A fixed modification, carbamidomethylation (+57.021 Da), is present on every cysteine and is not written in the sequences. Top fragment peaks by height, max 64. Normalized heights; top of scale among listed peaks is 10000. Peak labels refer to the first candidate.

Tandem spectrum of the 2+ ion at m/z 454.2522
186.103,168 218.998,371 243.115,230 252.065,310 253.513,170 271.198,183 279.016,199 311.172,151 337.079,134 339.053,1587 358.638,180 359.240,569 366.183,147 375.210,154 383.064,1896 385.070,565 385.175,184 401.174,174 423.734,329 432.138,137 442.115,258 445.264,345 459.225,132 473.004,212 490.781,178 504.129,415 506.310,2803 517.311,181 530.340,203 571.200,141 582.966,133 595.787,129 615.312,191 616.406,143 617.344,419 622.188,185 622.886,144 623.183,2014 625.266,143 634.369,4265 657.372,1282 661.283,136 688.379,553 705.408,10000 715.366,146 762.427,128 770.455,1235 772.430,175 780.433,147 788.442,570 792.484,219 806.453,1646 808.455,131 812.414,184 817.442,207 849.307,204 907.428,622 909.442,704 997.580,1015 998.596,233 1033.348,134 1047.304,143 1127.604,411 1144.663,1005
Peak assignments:
705.408	y7
806.453	y8 +T
617.344	b6
688.379	y7-NH3
788.442	y8-H2O
Candidate sequences:
#1 TTGILMGSK - 75%
Neutral mass: 906.490 Da

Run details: Proteolysis: trypsin. Acquired on timsTOF Pro.